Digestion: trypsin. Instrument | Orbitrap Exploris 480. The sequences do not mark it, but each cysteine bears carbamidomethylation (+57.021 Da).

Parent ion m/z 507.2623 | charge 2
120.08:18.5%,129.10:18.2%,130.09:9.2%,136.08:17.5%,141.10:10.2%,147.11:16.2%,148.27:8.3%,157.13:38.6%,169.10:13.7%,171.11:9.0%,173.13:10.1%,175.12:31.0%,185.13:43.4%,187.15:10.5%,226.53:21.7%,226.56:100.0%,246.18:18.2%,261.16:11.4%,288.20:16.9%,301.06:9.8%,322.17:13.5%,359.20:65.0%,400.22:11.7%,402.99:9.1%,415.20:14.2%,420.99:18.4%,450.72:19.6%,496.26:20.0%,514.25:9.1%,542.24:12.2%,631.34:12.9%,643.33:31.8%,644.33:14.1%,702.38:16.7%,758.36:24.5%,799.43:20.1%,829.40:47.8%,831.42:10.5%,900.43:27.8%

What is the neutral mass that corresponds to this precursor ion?
Computed: 1012.510 Da. Method: (m/z − 1.00728) × 2.

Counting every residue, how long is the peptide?
Number of residues: 9.

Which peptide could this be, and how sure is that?
LAADFHPSR [very strong, 99%]

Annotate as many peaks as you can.
imm F 120.08, a2 157.13, y1 175.12, b2 185.13, y5(2+) 322.17, y3 359.20, y7(2+) 415.20, y8(2+) 450.72, y4 496.26, y5 643.33, y6 758.36, y7 829.40, y8 900.43

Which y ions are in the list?
y1, y3, y4, y5, y6, y7 and y8.